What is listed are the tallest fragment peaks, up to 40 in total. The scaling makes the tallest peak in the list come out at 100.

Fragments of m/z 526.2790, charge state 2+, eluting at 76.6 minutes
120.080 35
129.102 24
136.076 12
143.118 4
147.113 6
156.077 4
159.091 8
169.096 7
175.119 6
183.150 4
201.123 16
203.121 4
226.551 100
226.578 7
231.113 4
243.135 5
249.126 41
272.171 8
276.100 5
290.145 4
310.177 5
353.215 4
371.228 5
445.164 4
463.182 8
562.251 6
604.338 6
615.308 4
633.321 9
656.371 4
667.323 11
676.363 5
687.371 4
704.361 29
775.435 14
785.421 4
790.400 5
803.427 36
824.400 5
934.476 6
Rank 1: KLEFDAVMV (confidence 99%)
Formula: C48H78N10O14S; Monoisotopic mass: 1050.5420 Da; Precursor mass error: +1.4 ppm; Intensity explained: 43%; Bond coverage: 5 of 8; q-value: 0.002; From protein: L-glutamate gamma-semialdehyde dehydrogenase (Ferpe_1995, H9UEV0); Residues: 120-128; Precursor neutral mass: 1050.543 Da; Cleavage: one end was not made by the enzyme; Order taken from the database: K1-E3, F4-D5
Fragment ions: 249.126 [y2]; 803.427 [b7]; 120.080 [imm. F]; 704.361 [b6]; 775.435 [a7]; 633.321 [b5]; 463.182 [int(EFDA)]; 934.476 [b8]; 676.363 [a6]; 371.228 [b3]; 615.308 [b5-H2O]; 353.215 [b3-H2O]; 785.421 [b7-H2O]; 231.113 [y2-H2O]

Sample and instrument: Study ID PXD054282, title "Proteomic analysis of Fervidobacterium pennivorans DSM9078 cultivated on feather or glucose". The sample derives from Fervidobacterium pennivorans DSM 9078. Sample details: strain: DSM 9078; genome: CP003260. The digesting enzyme was trypsin. The mass spectrometer was Orbitrap Exploris 480.